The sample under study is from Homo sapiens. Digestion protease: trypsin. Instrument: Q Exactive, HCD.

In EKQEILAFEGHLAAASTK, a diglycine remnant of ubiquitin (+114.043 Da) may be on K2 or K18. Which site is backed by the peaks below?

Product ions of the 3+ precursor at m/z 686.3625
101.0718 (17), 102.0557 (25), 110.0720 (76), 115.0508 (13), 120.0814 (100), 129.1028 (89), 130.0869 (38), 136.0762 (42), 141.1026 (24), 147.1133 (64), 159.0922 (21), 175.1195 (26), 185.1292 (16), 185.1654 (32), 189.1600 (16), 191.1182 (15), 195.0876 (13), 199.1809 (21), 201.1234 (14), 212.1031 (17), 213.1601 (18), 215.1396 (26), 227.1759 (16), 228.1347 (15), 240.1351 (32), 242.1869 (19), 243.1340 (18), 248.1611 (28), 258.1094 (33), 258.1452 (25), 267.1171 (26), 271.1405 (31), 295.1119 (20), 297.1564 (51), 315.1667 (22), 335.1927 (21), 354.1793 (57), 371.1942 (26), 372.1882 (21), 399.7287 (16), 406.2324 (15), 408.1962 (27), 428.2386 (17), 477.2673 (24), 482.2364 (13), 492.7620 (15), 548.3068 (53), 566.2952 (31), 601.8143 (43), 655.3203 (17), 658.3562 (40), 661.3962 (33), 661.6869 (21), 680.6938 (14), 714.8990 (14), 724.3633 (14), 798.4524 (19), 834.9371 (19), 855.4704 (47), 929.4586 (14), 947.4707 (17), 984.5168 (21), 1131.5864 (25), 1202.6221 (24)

Result: site K2, EK[GG]QEILAFEGHLAAASTK. y1 at 147.1133, y6 at 548.3068 and b6 at 855.4704: consistent with K2, not with K18.

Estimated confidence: very strong, 99%
Matched peaks:
  101.0718 immonium Q
  102.0557 a1
  110.0720 immonium H
  120.0814 immonium F
  129.1028 y1-H2O
  130.0869 y1-NH3
  147.1133 y1
  159.0922 y3-H2O 2+
  185.1292 internal-LA
  195.0876 internal-GH
  199.1809 internal-IL-CO
  215.1396 internal-EI-CO
  227.1759 internal-IL
  243.1340 internal-EI
  248.1611 y2
  258.1094 internal-QE
  335.1927 y3
  354.1793 b2-H2O
  371.1942 internal-QEI
  372.1882 b2
  399.7287 y8 2+
  406.2324 y4
  428.2386 b6 2+
  477.2673 y5
  482.2364 b3-H2O
  492.7620 y10 2+
  548.3068 y6
  566.2952 y11 2+
  601.8143 b9 2+
  658.3562 y13 2+
  661.3962 y7
  680.6938 prec-NH3 3+
  714.8990 y14 2+
  724.3633 b5-H2O
  798.4524 y8
  834.9371 y16-NH3 2+
  855.4704 b6
  947.4707 b17-NH3 2+
  984.5168 y10
  1131.5864 y11
  1202.6221 b9